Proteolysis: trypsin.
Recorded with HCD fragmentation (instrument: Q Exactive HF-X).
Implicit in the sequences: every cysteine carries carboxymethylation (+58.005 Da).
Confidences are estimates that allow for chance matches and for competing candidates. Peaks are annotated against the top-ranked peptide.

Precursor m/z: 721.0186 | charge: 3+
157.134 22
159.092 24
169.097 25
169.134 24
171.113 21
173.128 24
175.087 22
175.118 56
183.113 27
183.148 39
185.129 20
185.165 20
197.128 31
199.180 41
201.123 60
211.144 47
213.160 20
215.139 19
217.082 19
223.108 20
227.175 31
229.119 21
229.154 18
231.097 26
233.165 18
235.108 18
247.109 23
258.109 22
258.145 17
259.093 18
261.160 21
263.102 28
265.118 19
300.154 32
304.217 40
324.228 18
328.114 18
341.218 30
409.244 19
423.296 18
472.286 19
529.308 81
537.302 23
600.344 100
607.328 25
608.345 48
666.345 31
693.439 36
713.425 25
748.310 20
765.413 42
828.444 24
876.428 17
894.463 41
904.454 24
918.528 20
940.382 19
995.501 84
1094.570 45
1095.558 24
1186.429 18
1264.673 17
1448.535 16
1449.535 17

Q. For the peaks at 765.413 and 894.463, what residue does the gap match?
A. Observed difference: 129.050. Matching residue: glutamate (E). Residue mass: 129.043.

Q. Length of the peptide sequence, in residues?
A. A total of 19 residues.

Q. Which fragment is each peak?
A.
m/z 409.244: y3
m/z 537.302: y4
m/z 666.345: y5
m/z 765.413: y6
m/z 894.463: y7
m/z 995.501: y8
m/z 1094.570: y9
m/z 1264.673: y11
m/z 259.093: b2
m/z 229.154: y2-17
m/z 328.114: b3-18
m/z 748.310: b7-18
m/z 231.097: a2
m/z 258.145: int(SAV)

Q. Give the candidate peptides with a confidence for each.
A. EESYSAVMGIVTEVEQYVK
Certainty: 0.99

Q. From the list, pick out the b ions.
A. b2.